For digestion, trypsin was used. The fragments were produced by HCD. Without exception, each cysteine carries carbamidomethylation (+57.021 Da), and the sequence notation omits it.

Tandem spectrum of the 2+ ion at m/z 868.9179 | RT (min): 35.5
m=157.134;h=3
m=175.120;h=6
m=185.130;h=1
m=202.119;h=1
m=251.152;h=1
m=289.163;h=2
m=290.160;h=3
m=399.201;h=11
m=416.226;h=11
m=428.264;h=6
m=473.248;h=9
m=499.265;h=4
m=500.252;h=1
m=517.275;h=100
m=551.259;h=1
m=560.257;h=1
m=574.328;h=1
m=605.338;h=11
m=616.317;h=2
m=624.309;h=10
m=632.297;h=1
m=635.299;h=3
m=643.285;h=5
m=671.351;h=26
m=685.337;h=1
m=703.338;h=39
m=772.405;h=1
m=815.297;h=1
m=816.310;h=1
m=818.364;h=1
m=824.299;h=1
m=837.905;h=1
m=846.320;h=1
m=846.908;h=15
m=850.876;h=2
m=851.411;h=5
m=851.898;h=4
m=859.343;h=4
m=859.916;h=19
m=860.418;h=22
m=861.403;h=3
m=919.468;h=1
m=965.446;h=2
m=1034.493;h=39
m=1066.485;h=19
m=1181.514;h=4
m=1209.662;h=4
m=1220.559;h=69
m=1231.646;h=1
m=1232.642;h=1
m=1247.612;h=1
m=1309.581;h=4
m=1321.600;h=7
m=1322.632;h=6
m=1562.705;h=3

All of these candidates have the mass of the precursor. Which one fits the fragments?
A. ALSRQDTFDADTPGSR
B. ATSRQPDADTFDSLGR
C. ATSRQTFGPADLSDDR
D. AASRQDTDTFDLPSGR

A fits best. Matches (b and y ions) = 19 for A, 4 for B, 4 for C and 4 for D.

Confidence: confident
Peak annotations:
157.134 → a2
175.120 → y1
185.130 → b2
399.201 → y4-NH3
416.226 → y4
428.264 → b4
499.265 → y5-H2O
500.252 → y5-NH3
517.275 → y5
632.297 → y6
671.351 → b6
685.337 → y7-H2O
703.338 → y7
772.405 → b7
818.364 → y8
859.916 → precursor-H2O++
860.418 → precursor-H2O++ isotope
919.468 → b8
965.446 → y9
1034.493 → b9
1066.485 → y10
1181.514 → y11
1220.559 → b11
1309.581 → y12
1321.600 → b12
1562.705 → b15